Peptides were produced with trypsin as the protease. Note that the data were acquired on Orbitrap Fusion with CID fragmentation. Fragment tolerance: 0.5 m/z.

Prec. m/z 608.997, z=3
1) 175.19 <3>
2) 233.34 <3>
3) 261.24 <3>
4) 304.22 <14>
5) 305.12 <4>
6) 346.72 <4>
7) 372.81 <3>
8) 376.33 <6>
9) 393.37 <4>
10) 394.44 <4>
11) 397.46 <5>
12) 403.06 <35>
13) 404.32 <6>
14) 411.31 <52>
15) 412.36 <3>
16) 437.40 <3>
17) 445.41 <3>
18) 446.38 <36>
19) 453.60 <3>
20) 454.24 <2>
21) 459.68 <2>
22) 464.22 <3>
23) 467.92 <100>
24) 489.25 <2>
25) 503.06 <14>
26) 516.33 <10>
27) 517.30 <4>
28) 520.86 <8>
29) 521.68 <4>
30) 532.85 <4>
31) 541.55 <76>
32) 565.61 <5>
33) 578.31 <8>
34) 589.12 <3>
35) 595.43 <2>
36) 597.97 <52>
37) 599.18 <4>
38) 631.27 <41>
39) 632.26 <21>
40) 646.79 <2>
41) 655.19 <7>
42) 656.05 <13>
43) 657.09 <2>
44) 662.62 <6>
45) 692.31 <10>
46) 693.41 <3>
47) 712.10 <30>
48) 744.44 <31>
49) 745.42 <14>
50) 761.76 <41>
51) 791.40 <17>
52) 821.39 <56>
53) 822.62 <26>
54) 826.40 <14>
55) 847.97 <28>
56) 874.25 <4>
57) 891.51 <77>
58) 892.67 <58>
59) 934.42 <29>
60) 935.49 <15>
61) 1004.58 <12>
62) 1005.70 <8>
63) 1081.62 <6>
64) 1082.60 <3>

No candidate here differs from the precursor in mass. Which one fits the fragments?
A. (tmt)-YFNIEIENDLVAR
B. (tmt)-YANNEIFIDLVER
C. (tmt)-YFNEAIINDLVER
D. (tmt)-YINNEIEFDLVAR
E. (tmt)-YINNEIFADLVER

(B)
b and y ions with a match: 2 for A, 18 for B, 9 for C, 2 for D and 6 for E.

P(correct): 0.99
Annotation:
m/z 175.19: y1
m/z 304.22: y2
m/z 372.81: y6++
m/z 393.37: b1
m/z 403.06: y3
m/z 411.31: b5++
m/z 446.38: y7++
m/z 464.22: b2
m/z 467.92: b6++
m/z 503.06: y8++
m/z 516.33: y4
m/z 517.30: y4 M+1
m/z 541.55: b7++
m/z 578.31: b3
m/z 597.97: b8++
m/z 631.27: y5
m/z 632.26: y5 M+1
m/z 692.31: b4
m/z 693.41: b4 M+1
m/z 712.10: b10++
m/z 744.44: y6
m/z 745.42: y6 M+1
m/z 761.76: b11++
m/z 821.39: b5
m/z 826.40: b12++
m/z 891.51: y7
m/z 934.42: b6
m/z 935.49: b6 M+1
m/z 1004.58: y8
m/z 1005.70: y8 M+1
m/z 1081.62: b7
m/z 1082.60: b7 M+1